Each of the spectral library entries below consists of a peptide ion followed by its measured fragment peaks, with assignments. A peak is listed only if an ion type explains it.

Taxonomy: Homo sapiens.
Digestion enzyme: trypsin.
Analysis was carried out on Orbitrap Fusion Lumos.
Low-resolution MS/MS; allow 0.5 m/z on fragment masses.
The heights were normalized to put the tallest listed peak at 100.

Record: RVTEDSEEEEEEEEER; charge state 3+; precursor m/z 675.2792
128.92 43 a1
175.11 40 y1
303.90 62 y2
433.03 53 y3
562.12 100 y4
601.23 68 b5
673.05 29 y5-H2O
688.05 64 b6
691.15 86 y5
789.21 29 a7
817.09 88 b7
818.14 36 b7 iso1
820.14 50 y6
946.19 61 b8
947.31 42 b8 iso1
1075.17 31 b9
Confidence: 99%